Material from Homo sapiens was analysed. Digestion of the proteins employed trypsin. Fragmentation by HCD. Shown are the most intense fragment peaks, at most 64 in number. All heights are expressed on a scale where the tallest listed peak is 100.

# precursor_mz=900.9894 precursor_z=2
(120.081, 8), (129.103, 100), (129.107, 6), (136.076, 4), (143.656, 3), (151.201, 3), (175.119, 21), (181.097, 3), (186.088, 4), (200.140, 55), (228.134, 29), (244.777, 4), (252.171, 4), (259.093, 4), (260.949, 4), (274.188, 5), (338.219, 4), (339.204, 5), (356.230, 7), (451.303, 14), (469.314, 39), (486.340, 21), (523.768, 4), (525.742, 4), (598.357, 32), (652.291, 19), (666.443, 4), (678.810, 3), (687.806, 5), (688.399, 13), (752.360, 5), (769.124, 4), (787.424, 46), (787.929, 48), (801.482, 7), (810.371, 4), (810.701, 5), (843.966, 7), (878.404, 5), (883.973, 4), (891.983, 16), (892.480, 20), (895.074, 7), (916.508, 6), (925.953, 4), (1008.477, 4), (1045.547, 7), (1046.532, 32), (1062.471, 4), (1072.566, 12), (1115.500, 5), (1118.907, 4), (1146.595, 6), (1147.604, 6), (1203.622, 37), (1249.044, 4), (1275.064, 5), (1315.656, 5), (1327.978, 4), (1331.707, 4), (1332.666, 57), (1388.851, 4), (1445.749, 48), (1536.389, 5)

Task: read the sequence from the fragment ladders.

The precursor ion at m/z 900.9894 carries charge 2+, so its neutral mass is 1799.964 Da.

Reading from the C-terminal end, the y series starts at water plus a proton (19.018):
y1 175.119: +156.101 = R
y2 274.188: +99.069 = V
y4 486.340: +212.152 = a gap consistent with L/I + V
y6 688.399: +202.059 = a gap consistent with A + M, or D + S
y7 801.482: +113.083 = L/I
y8 916.508: +115.026 = D
y9 1045.547: +129.039 = E
y10 1146.595: +101.048 = T
y11 1203.622: +57.027 = G
y12 1332.666: +129.044 = E
y13 1445.749: +113.083 = L/I
Taking the last y ion from MH+ leaves 355.22 = an open gap

b ladder as read from the N-terminus, with a proton (1.007) as the base:
b2 228.134: +227.127 = a gap consistent with A + R, or L/I + N, or Q + V
b3 356.230: +128.096 = K
b4 469.314: +113.084 = L/I
b5 598.357: +129.043 = E

From these steps alone: [gap 227.127]KLEGTEDL[gap 202.059][gap 212.152]VR. L stands for leucine or isoleucine, which have the same mass.

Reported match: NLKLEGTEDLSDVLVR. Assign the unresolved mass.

227.127 Da is NL, whose residues add up to 227.127.
202.059 Da is SD, whose residues add up to 202.059.
212.152 Da is VL, whose residues add up to 212.152.
The whole peptide comes to 1799.963 Da, against 1799.964 measured.

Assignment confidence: very high
Fragment matches: y1 = 175.12; a2 = 200.14; b2 = 228.13; y2 = 274.19; b3-H2O = 338.22; b3-NH3 = 339.20; b3 = 356.23; b4-H2O = 451.30; b4 = 469.31; y4 = 486.34; b5 = 598.36; y6 = 688.40; y14++ = 787.42; y14++ isotope = 787.93; y7 = 801.48; y15++ = 843.97; precursor-H2O++ = 891.98; precursor-NH3++ = 892.48; y8 = 916.51; y9 = 1045.55; y10 = 1146.60; y10 isotope = 1147.60; y11 = 1203.62; y12 = 1332.67; y13 = 1445.75